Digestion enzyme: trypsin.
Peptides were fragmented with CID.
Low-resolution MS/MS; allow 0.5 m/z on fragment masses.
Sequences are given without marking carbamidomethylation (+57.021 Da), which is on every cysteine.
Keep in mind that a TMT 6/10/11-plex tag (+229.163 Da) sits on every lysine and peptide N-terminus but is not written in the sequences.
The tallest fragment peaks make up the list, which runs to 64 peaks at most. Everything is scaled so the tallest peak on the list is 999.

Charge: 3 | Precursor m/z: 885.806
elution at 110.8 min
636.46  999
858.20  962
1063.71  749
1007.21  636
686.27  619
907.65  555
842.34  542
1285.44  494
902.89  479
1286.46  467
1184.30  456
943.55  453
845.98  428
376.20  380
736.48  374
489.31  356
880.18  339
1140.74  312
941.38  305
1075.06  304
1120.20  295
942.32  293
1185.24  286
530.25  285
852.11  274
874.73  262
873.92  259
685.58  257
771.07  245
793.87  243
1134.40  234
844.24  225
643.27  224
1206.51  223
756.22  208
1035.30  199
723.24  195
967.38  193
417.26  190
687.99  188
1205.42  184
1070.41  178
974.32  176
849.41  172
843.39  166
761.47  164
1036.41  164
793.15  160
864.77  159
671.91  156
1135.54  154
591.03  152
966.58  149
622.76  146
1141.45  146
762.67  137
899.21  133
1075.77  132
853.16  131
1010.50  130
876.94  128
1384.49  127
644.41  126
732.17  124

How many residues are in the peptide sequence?
Residue count: 21.

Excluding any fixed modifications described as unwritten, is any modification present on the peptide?
Negative.

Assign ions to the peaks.
417.26: y4 | 530.25: y5 or b2 | 636.46: b8^2+ | 643.27: y6 or b3 | 686.27: b9^2+ | 736.48: b10^2+ | 756.22: b4 | 761.47: y14^2+ | 793.15: b11^2+ | 842.34: y8 | 843.39: y8 13C | 858.20: b12^2+ | 876.94: y16^2+ | 907.65: b13^2+ | 941.38: y9 | 974.32: b6 | 1007.21: y18^2+ or b15^2+ | 1063.71: y19^2+ or b16^2+ | 1070.41: y10 | 1120.20: b17^2+ | 1134.40: b7 | 1135.54: b7 13C | 1184.30: b18^2+ or y11 | 1285.44: y12 | 1286.46: y12 13C | 1384.49: y13

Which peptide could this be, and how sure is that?
NWLLFACHVTNEVAQLIQGGR
ID confidence: near certain

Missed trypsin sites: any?
Zero.

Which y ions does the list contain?
y4, y8, y9, y10, y12, y13, y14 and y16.